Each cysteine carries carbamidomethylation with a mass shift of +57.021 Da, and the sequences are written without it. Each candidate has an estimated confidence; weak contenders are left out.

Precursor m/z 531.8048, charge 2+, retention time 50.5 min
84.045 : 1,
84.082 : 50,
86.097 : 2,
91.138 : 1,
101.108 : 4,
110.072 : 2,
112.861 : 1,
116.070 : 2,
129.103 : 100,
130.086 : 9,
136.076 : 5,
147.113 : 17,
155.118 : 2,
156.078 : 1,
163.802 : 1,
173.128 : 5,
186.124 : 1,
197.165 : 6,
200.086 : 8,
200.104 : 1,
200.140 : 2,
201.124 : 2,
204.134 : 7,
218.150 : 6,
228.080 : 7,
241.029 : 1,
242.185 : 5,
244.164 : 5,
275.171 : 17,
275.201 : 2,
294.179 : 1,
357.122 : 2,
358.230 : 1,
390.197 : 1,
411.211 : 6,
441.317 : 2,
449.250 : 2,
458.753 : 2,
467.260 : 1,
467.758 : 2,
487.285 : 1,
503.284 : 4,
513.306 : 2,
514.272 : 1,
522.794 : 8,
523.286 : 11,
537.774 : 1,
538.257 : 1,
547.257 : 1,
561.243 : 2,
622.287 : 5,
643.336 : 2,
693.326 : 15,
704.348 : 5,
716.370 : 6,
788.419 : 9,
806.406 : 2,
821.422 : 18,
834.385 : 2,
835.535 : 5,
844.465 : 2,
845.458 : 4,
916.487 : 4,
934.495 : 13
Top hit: KLKATMDAGK
How sure: almost certain
Formula: C45H83N13O14S
Theoretical neutral mass: 1061.5903 Da
Cleavages seen: 8 of 9
Species: Homo sapiens
Measured neutral mass: 1061.595 Da
Marked peaks: y1 147.11 | y2 204.13 | y3 275.17 | y4 390.20 | y6 622.29 | y7 693.33 | y8 821.42 | y8 2+ 411.21 | y9 934.50 | y9 2+ 467.76 | b2 242.19 | b4 441.32 | b7 788.42 | b9 916.49 | b9 2+ 458.75 | y1-H2O 129.10 | y1-NH3 130.09 | y2-H2O 186.12 | a1 101.11 | precursor-H2O 2+ 522.79 | precursor-NH3 2+ 523.29 | immonium K-NH3 84.08 | immonium L/I 86.10

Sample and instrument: The sample derives from Homo sapiens. Sample conditions: material: glioblastoma cell line cells. Fragmentation type: HCD.